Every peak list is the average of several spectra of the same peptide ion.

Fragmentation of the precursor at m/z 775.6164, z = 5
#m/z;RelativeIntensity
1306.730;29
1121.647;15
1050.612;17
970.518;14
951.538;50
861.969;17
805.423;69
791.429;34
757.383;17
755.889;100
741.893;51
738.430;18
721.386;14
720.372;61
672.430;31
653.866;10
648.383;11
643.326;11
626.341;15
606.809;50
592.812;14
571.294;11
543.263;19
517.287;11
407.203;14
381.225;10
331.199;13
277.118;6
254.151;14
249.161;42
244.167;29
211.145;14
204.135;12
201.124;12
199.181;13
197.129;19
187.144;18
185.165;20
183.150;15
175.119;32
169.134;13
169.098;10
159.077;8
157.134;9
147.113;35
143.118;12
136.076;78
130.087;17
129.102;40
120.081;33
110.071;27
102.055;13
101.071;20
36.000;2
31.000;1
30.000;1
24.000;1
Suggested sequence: RDRN(+0.98)TAIGAGAGALGGAVLTDGSTLGTLGGAAVGGVIGHQVGK
Confidence: 0.90
PTMs: deamidation on N4
Formula: C163H277N53O56
Matched intensity: 50%
Organism: Escherichia coli
Order not shown by the fragments: R1-D2, R3-N4, T5-G12, L14-G16, T20-L28, G29-A31, G34-V36, I37-V41
Explained peaks:
101.071 → Imm-Q
110.071 → Imm-H
129.102 → y1-H2O
130.087 → y1-NH3
147.113 → y1
159.077 → int. GT
204.135 → y2
517.287 → y11-NH3²⁺
543.263 → b4
571.294 → b12²⁺
606.809 → b13²⁺
653.866 → y15²⁺
720.372 → b16²⁺
721.386 → y41⁵⁺
738.430 → y7
755.889 → b17²⁺
805.423 → b18²⁺
861.969 → b19²⁺
951.538 → y10
1050.612 → y11
1121.647 → y12
1306.730 → y15

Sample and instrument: In terms of species, the sample is from Escherichia coli. These are HCD spectra.